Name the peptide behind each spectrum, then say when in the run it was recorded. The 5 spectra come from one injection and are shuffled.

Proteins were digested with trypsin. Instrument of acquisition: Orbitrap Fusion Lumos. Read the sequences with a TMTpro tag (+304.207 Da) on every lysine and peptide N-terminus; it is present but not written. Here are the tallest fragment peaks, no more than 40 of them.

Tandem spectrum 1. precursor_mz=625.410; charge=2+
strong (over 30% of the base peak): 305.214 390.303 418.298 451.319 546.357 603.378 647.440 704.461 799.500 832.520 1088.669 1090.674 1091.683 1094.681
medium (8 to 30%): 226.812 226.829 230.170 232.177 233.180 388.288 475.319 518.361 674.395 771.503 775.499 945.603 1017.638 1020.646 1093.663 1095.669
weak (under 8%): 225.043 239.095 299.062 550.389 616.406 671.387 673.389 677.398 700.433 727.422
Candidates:
* IGAGPVK - 99%
Fragment ions:
* 305.214 = intact tag
* 390.303 = a1
* 418.298 = b1
* 451.319 = y1
* 475.319 = b2
* 518.361 = a3
* 546.357 = b3
* 550.389 = y2
* 603.378 = b4
* 616.406 = prec-H2O++
* 647.440 = y3
* 700.433 = b5
* 704.461 = y4
* 771.503 = a6
* 775.499 = y5
* 799.500 = b6
* 832.520 = y6
Elution time: 52.6 minutes

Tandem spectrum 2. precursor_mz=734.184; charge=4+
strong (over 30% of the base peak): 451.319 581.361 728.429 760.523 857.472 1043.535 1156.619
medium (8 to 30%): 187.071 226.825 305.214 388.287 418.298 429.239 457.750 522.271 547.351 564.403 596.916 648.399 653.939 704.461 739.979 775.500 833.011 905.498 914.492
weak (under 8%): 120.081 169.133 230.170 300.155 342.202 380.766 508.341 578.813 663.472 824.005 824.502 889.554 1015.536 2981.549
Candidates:
* LYFEGELIDAATNKPVIK - 99%
Fragment ions:
* 120.081 = F immonium
* 187.071 = int. EG
* 300.155 = int. GEL
* 305.214 = intact tag
* 342.202 = int. LID
* 380.766 = y4++
* 418.298 = b1
* 451.319 = y1
* 547.351 = int. NK
* 564.403 = y2
* 581.361 = b2
* 596.916 = y5++
* 648.399 = int. TNK
* 653.939 = y6++
* 663.472 = y3
* 704.461 = y7++
* 728.429 = b3
* 739.979 = y8++
* 760.523 = y4
* 775.500 = y9++
* 824.005 = y10-H2O++
* 824.502 = y10-NH3++
* 833.011 = y10++
* 857.472 = b4
* 889.554 = y11++
* 914.492 = b5
* 1015.536 = a6
* 1043.535 = b6
* 1156.619 = b7
Elution time: 86.2 minutes

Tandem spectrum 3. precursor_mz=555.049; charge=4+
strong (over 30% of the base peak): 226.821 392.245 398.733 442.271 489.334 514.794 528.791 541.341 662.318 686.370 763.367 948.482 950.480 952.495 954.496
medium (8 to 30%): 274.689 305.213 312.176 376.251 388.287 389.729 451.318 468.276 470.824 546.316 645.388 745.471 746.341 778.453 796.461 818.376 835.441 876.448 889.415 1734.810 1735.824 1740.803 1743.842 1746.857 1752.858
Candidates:
* HVPGTPYWVITNTNTGR - 99%
Fragment ions:
* 305.213 = intact tag
* 389.729 = b5-H2O++
* 398.733 = b5++
* 442.271 = b1
* 528.791 = b7++
* 541.341 = b2
* 662.318 = y6
* 746.341 = y7-NH3
* 763.367 = y7
* 778.453 = b5-H2O
* 796.461 = b5
* 835.441 = b12++
* 876.448 = y8
Elution time: 66.3 minutes

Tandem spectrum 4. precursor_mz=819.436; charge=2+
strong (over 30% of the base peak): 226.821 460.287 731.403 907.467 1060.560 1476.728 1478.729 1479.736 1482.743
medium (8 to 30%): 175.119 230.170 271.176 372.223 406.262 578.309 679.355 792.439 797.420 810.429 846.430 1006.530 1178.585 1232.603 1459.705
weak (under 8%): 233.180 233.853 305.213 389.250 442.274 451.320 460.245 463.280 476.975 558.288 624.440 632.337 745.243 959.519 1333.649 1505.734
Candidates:
* TGDTIDVGDATLR - 99%
Fragment ions:
* 175.119 = y1
* 271.176 = y2-NH3
* 305.213 = intact tag
* 372.223 = y3-NH3
* 389.250 = y3
* 406.262 = b1
* 442.274 = y4-H2O
* 460.287 = y4
* 463.280 = b2
* 558.288 = y5-NH3
* 578.309 = b3
* 632.337 = y6
* 679.355 = b4
* 731.403 = y7
* 792.439 = b5
* 810.429 = prec-H2O++
* 846.430 = y8
* 907.467 = b6
* 959.519 = y9
* 1006.530 = b7
* 1060.560 = y10
* 1178.585 = b9
* 1232.603 = y12
Elution time: 57.6 minutes

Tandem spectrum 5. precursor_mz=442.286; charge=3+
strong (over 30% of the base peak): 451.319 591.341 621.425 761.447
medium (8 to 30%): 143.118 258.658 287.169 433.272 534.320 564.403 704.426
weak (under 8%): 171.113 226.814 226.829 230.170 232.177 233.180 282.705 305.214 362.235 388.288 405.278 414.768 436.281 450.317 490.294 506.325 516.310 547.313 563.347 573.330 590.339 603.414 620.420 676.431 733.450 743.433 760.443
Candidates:
* GATGLGLK - 99%
Fragment ions:
* 143.118 = int. GL-CO
* 171.113 = int. GL
* 282.705 = y2++
* 305.214 = intact tag
* 362.235 = b1
* 405.278 = a2
* 433.272 = b2
* 436.281 = prec-H2O+++
* 451.319 = y1
* 506.325 = a3
* 516.310 = b3-H2O
* 534.320 = b3
* 563.347 = a4
* 564.403 = y2
* 573.330 = b4-H2O
* 591.341 = b4
* 603.414 = y3-H2O
* 621.425 = y3
* 676.431 = a5
* 704.426 = b5
* 733.450 = a6
* 743.433 = b6-H2O
* 761.447 = b6
Elution time: 58.0 minutes